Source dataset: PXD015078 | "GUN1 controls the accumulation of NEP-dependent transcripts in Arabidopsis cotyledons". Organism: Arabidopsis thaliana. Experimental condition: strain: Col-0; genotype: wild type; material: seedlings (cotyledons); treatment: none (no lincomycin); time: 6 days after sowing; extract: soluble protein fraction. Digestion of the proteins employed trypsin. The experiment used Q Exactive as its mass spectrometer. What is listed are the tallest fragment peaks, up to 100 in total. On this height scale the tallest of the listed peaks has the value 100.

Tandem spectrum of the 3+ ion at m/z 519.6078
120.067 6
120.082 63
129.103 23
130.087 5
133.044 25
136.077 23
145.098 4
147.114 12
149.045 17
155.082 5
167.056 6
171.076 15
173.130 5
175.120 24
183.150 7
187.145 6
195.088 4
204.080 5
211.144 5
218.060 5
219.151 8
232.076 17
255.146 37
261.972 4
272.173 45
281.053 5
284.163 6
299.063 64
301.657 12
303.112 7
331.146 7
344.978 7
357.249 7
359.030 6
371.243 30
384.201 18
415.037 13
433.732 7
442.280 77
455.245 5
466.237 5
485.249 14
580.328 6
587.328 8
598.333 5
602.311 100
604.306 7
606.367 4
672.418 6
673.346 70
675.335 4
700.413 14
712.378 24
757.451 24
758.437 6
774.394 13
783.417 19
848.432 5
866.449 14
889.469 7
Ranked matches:
- FVHTLNATAC[Carbamidomethyl]AVPR [99%]
Precursor error: +5.5 ppm | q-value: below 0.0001 | Order taken from the database: F1-H3
Identified fragments: y1+ at 175.12; y2+ at 272.17; y3+ at 371.24; y4+ at 442.28; y5+ at 602.31; y5++ at 301.66; y6+ at 673.35; y7+ at 774.39; b3+ at 384.20; b4+ at 485.25; b5+ at 598.33; b6+ at 712.38; b7+ at 783.42; y2-NH3+ at 255.15; b5-H2O+ at 580.33; b8-H2O+ at 866.45; b8-H2O++ at 433.73; a2+ at 219.15; internal-AC[Carbamidomethyl]-CO at 204.08; internal-AC[Carbamidomethyl] at 232.08; internal-AC[Carbamidomethyl]A at 303.11; internal-C[Carbamidomethyl]AV at 331.15; immonium F at 120.08; immonium C(cam) at 133.04